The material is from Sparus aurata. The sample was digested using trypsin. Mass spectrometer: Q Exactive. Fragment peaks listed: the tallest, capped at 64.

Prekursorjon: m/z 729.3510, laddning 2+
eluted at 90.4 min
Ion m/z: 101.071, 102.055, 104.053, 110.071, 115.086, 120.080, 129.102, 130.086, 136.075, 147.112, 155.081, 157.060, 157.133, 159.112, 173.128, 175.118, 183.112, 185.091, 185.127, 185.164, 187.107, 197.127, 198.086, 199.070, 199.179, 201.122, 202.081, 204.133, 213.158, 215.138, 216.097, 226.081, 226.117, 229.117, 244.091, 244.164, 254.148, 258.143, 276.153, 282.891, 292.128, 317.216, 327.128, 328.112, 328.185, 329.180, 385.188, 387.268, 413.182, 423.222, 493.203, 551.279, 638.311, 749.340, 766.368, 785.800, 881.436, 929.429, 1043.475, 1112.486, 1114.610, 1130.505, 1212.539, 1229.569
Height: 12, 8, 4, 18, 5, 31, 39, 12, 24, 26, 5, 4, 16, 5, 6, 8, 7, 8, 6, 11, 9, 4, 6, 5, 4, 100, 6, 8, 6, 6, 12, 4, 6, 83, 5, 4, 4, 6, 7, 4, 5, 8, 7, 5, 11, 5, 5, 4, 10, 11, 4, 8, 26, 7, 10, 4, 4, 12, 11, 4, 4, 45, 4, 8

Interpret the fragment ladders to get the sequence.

Neutral mass 1456.687 Da (precursor m/z 729.3510, 2+).

y ladder from the C-terminus, baseline water + proton = 19.018:
y1 147.112: +128.094 = K
y2 276.153: +129.041 = E
y3 423.222: +147.069 = F
y4 551.279: +128.057 = Q
y5 638.311: +87.032 = S
y6 766.368: +128.057 = Q
y7 929.429: +163.061 = Y
y8 1043.475: +114.046 = N
y9 1130.505: +87.030 = S
y10 1229.569: +99.064 = V
Between the last y ion and the whole peptide (MH+): 228.13 = tentatively D + L/I, or E + V, order unknown

Reading the b ions from the N-terminus, with a proton (1.007) as the start:
b2 229.117: +228.110 = tentatively D + L/I, or E + V, or M + P, order unknown
b3 328.185: +99.068 = V

Sequence with mass gaps: <228.110>VSNYQSQFEK.

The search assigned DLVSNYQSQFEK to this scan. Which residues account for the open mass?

Gap 228.110 -> DL (228.111)
The peptide's calculated mass is 1456.683 Da.

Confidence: 0.99
Marked peaks:
mz,ion
101.071,imm(Q)
102.055,imm(E)
120.080,imm(F)
129.102,y1-18
130.086,y1-17
136.075,imm(Y)
147.112,y1
159.112,int. VS-28
185.164,int. LV-28
187.107,int. VS
198.086,int. QS-18
201.122,a2
202.081,int. SN
213.158,int. LV
216.097,int. QS
229.117,b2
258.143,y2-18
276.153,y2
292.128,int. YQ
328.185,b3
423.222,y3
493.203,int. SNYQ
551.279,y4
638.311,y5
749.340,y6-17
766.368,y6
929.429,y7
1043.475,y8
1112.486,y9-18
1130.505,y9
1212.539,y10-17
1229.569,y10